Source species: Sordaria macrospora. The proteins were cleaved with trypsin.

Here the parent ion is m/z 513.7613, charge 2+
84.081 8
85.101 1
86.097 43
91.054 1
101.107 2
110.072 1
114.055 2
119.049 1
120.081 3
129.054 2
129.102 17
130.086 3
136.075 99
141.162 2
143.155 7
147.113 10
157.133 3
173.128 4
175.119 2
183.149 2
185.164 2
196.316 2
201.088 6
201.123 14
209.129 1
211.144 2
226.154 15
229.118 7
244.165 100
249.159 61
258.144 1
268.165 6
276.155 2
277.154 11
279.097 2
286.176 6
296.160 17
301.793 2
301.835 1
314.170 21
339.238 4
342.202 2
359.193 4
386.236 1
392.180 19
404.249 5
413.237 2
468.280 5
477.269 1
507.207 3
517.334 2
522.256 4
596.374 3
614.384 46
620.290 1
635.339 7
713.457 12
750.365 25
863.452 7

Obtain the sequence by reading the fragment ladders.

The neutral mass calculated from the precursor m/z 513.7613 and charge 2+ is 1025.508 Da.

y series, read from the C-terminus, starting from water plus a proton (19.018):
y1 147.113: +128.095 = K
y2 244.165: +97.052 = P
y3 359.193: +115.028 = D
y4 522.256: +163.063 = Y
y5 635.339: +113.083 = L/I
y6 750.365: +115.026 = D
y7 863.452: +113.087 = L/I
Last y ion to whole peptide (MH+): 163.06 = Y

b ladder as read from the N-terminus, with a proton (1.007) as the base:
b2 277.154: +276.147 = perhaps L/I + Y (order unknown)
b3 392.180: +115.026 = D

Record: peptide YLDLYDPK, matched; mass 1025.507 Da, calculated. The steps do not tell L from I, so the letters chosen there are not shown by the ladders.

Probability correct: 0.99
Ion assignments: 147.113: y1 +K | 244.165: y2 +P | 359.193: y3 +D | 522.256: y4 +Y | 635.339: y5 +L | 750.365: y6 +D | 863.452: y7 +L | 277.154: b2 +YL | 392.180: b3 +D | 129.102: y1-H2O | 130.086: y1-NH3 | 226.154: y2-H2O | 249.159: a2 | 201.123: int(LD-CO) | 229.118: int(LD) | 279.097: int(YD) | 342.202: int(LDL) | 507.207: int(DLYD) | 84.081: Imm-K-NH3 | 86.097: Imm-L/I | 101.107: Imm-K | 136.075: Imm-Y